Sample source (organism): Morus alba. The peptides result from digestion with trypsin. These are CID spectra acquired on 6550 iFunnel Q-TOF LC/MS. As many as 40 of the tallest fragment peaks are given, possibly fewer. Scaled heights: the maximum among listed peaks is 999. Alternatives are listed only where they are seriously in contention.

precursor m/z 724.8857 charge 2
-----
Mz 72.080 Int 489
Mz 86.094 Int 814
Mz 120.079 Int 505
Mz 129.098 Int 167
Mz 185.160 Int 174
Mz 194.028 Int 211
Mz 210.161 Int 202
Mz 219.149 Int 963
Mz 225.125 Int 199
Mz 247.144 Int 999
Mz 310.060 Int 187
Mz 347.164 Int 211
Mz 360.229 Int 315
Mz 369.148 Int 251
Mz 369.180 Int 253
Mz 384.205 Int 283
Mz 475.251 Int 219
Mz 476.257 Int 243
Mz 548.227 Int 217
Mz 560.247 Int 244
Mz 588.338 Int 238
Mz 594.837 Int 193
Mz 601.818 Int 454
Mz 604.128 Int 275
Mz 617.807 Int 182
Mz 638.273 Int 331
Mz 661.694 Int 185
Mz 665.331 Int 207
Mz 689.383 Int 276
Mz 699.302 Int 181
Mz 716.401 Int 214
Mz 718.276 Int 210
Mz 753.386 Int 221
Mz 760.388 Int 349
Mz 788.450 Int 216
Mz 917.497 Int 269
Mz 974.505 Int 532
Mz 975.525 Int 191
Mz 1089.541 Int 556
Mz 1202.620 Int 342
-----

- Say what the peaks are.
  588.338: y5, 689.383: y6, 788.450: y7, 917.497: y8, 974.505: y9, 1089.541: y10, 1202.620: y11, 601.818: y11++, 247.144: b2, 360.229: b3, 475.251: b4, 760.388: b7, 219.149: a2, 72.080: immonium V, 86.094: immonium L/I, 120.079: immonium F

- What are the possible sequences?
  FVLDGEVTVDNIK
Match confidence: 99%

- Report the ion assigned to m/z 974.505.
  The ion at m/z 974.505 is y9, corresponding to the last 9 residues (GEVTVDNIK), charge 1+.